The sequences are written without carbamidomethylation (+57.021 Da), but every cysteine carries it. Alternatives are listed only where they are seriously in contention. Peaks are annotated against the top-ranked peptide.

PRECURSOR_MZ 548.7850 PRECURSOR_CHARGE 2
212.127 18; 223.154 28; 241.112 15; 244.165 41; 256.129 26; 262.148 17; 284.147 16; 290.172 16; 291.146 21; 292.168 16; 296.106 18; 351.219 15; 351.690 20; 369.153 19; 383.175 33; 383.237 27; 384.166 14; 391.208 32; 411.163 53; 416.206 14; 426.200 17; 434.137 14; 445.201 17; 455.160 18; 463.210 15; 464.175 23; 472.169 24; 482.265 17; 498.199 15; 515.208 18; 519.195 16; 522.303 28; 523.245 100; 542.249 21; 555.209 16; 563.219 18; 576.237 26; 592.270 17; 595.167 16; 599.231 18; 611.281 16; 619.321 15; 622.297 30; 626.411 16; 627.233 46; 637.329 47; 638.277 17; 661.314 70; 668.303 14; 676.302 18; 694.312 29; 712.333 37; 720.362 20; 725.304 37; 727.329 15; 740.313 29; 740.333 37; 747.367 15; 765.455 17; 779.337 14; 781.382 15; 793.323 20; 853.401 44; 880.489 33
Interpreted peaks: y2 (244.165), y7^2 (383.237), b5-H2O (472.169), y9-H2O^2 (482.265), b6 (627.233), b7 (740.313), y7 (765.455), b8 (853.401), y8 (880.489)
Best match: DTDGTHLLPK
Est. probability: 0.95
Chemical formula: C47H77N13O17; Share of listed intensity explained: 18%; Bond coverage: 5 of 9; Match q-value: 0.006

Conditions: The digest was prepared with trypsin. Instrument for these spectra: timsTOF Pro.